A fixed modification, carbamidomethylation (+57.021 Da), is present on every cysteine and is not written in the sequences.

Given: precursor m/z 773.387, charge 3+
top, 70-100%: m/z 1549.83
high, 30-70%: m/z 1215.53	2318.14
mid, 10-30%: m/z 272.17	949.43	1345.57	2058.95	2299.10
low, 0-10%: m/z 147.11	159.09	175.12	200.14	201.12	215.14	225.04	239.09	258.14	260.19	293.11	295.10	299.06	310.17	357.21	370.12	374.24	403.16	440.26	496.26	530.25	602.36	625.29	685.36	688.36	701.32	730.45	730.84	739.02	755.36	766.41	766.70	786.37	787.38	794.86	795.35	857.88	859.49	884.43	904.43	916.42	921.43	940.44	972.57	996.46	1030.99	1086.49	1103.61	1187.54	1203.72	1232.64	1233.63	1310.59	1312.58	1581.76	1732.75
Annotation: y1 +K 147.11; y2 +L 260.19; y3 +N 374.24; y7 730.45; y8 +E 859.49; y9 +I 972.57; y10 +M 1103.61; y11 +E 1232.64; y12++ +H 685.36; y18++ 1030.99; b7 786.37; b8 +Y 949.43; b9 +H 1086.49; b10 +E 1215.53; b13++ +MIE 794.86; b15 +SG 1732.75; b16++ +V 916.42; b18 +IN 2058.95; y3-NH3 357.21; b15-H2O++ 857.88; a10 1187.54; precursor 2318.14
Candidate sequences: {"TREGNDLYHEMIESGVINLK": 0.99}
Elemental formula: C99H160N28O34S | Calculated mass: 2317.1372 Da | Share of listed intensity explained: 43% | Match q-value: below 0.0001 | Organism: Homo sapiens | Observed mass: 2317.139 Da | Stretches of unproven order: T1-R2, E3-L7, S14-G15

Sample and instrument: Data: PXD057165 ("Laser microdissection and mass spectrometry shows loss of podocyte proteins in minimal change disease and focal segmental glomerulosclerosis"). Species sampled: Homo sapiens. The sample: material: kidney glomeruli (laser-microdissected, FFPE biopsy); clinical group: control (time zero kidney transplant). The digest was prepared with trypsin. The instrument used was Q Exactive.